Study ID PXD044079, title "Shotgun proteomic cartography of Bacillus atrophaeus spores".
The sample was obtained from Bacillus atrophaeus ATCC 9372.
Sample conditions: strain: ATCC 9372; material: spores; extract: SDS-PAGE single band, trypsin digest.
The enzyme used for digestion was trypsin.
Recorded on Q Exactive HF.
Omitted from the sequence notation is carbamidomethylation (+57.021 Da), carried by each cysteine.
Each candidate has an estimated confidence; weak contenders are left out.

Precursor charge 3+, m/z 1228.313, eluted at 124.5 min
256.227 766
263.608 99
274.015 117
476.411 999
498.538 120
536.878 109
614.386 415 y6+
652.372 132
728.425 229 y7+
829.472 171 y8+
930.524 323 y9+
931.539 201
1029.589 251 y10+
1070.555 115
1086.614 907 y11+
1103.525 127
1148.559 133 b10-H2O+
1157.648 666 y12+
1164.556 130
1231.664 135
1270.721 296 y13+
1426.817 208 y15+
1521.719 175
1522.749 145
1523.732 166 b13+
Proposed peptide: MLFFIDTANIDEIKEAYELGVLAGVTTNPSLVAK 0.90
Modified residues: none; Chemical formula: C168H268N38O52S; Explained intensity: 53%; Backbone bonds with an ion: 10 of 33; Observed mass: 3681.917 Da